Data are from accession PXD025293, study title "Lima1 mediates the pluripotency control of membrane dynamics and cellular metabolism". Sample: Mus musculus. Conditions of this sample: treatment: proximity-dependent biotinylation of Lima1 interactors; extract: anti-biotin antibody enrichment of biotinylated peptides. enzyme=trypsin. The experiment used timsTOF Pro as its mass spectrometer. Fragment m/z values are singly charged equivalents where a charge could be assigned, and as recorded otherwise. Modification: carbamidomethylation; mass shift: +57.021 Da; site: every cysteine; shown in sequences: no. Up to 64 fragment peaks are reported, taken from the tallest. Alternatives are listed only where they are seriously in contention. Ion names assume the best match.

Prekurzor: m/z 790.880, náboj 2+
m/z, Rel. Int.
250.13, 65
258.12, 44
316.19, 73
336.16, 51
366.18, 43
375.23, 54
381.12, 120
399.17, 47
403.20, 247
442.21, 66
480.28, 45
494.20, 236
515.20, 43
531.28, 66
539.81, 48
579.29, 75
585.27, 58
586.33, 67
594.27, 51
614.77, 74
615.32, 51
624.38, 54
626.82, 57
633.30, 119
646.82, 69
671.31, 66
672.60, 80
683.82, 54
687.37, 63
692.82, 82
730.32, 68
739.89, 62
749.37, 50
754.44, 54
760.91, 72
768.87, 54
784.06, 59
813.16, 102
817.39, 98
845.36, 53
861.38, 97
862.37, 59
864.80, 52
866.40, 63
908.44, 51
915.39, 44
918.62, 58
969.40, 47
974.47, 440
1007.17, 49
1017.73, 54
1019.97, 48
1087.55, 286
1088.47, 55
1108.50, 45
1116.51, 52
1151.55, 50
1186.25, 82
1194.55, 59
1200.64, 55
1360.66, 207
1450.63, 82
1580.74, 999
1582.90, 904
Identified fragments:
y5	633.30
y7	861.38
y8	974.47
y9	1087.55
y10	1200.64
y11	1360.66
b3	381.12
b4	494.20
y6-NH3	730.32
b7-NH3	817.39
parent	1580.74
Candidates:
1. GYCLIINNHDFSK - 0.99
Modified residues: only the fixed ones | Chemical formula: C70H105N19O21S | Explained intensity: 40% | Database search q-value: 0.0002 | Protein: Caspase-8 (Casp8, O89110) | Protein positions: 236-248 | Organism: Mus musculus | Stretches of unproven order: G1-Y2, H9-K13